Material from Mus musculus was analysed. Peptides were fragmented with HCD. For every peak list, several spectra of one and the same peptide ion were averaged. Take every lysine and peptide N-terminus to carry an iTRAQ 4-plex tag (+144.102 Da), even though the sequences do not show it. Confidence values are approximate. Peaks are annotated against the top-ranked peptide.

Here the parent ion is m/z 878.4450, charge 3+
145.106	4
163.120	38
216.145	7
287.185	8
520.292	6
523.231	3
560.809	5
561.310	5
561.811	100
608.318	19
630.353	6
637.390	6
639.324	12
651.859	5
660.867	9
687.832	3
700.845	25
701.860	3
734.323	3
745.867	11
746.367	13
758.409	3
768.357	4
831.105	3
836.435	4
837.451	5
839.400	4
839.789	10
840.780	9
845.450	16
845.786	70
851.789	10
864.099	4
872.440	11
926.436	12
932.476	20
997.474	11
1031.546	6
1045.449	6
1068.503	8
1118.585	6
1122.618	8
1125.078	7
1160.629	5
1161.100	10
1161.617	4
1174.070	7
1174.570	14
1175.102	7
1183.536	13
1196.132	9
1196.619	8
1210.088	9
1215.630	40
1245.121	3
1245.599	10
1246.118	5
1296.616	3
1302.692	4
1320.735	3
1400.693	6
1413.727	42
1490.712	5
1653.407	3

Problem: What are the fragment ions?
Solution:
ion	m/z
y6	630.353
y7 +Q	758.409
y8 +S	845.450
y9 +S	932.476
y10 +V	1031.546
y11 +S	1118.585
y12 +P	1215.630
y12^2	608.318
y14 +PT	1413.727
y22^2	1174.070
b1 +A	216.145
b2 +A	287.185
b5 +PPR	637.390
b9^2	520.292
y20-NH3^2	1068.503
y22-H3PO4^2	1125.078
b10-H3PO4	1122.618
b10-H3PO4^2	561.811
b12-H2O	1400.693
b12-H3PO4^2	660.867
b12-H2O^2	700.845
precursor-H3PO4^3	845.786
precursor-H2O^3	872.440
cleaved tag	145.106
y22^2 13C	1174.570

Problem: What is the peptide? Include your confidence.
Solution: AAPPRPGTFT(+79.97)PTPSVSSQALSSPR (prob. 95%)

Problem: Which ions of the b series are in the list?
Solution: b1, b2, b5 and b9.

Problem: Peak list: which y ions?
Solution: y6, y7, y8, y9, y10, y11, y12, y14 and y22.